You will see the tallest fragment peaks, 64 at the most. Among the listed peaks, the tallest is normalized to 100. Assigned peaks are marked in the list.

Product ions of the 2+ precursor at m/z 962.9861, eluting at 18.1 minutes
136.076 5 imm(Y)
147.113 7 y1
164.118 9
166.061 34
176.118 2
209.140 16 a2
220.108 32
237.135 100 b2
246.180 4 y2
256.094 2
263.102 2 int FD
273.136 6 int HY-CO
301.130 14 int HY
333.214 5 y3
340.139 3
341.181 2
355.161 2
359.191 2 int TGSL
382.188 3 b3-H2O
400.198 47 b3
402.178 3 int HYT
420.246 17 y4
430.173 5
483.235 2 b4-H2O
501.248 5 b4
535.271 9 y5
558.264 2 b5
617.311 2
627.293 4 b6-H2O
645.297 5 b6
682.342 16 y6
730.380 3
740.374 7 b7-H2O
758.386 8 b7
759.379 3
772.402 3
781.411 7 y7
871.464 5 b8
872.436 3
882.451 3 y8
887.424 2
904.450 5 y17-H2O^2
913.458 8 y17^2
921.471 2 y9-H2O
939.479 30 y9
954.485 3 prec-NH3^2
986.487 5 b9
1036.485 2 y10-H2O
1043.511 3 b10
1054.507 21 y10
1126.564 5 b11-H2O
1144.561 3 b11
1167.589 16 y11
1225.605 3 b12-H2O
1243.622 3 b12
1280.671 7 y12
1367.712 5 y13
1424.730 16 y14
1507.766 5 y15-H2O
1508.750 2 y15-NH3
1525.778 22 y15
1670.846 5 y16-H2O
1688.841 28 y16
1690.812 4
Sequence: VHYTGSLIDGTVFDSSVK
Conf.: confident, 99%
Modifications: none
Molecular formula: C86H133N21O29
Calculated monoisotopic mass: 1923.9578 Da
Matched intensity: 82%
Bond coverage: 17 of 17
Order not shown by the fragments: none

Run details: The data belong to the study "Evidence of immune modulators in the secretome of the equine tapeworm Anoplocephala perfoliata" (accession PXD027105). Culture supernatant (DMEM, 39 °C, 5 h) centrifuged, filtered, concentrated, SEC-purified into EVs and EV-depleted ESP; EV surface shaved with trypsin (gel-free); EVs/ESP run on 1D SDS-PAGE, gel slices in-gel digested; nanoLC-MS/MS on Q Exactive HF. Experimental condition: organism: Anoplocephala perfoliata; material: excretory-secretory products (culture supernatant of adult worms); medium: supplemented DMEM; time: 5 h in vitro maintenance. The proteins underwent trypsin digestion. Mass spectrometer used: Q Exactive HF.